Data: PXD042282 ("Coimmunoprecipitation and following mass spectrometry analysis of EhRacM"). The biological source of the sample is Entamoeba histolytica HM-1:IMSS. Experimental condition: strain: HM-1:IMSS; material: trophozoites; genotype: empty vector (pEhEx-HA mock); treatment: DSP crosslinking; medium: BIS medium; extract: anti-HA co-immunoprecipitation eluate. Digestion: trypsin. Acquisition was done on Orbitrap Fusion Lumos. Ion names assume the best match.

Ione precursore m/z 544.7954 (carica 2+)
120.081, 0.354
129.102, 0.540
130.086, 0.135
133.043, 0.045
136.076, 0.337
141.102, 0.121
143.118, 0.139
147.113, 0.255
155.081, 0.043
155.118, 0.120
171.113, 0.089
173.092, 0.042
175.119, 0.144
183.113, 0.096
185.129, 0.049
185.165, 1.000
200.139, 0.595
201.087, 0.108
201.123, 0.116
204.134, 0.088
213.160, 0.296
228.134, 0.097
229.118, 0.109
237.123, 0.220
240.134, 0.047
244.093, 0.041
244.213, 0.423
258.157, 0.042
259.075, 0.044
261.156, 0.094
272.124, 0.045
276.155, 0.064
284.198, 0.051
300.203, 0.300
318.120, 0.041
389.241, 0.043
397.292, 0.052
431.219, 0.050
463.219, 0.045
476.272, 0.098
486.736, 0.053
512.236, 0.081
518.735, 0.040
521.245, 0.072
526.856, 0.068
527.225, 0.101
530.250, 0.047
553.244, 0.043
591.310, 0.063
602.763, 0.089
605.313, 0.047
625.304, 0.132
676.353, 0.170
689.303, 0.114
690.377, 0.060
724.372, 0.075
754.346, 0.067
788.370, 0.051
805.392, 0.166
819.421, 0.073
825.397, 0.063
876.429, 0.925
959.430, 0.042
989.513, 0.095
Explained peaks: 147.113 y1 +K | 276.155 y2 +E | 389.241 y3 +L | 476.272 y4 +S | 605.313 y5 +E | 676.353 y6 +A | 805.392 y7 +E | 876.429 y8 +A | 989.513 y9 +I | 213.160 b2 +VI | 284.198 b3 +A | 129.102 y1-H2O | 130.086 y1-NH3 | 788.370 y7-NH3 | 185.165 a2 | 272.124 int. AEA
Plausible peptides:
* VIAEAESLEK (confidence 0.99)
Modified residues: none
Formula: C47H81N11O18
Monoisotopic mass: 1087.5761 Da
Error: +0.1 ppm
Intensity explained: 43%
Cleavages seen: 9 of 9
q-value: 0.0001
Species: Entamoeba histolytica
Order taken from the database: none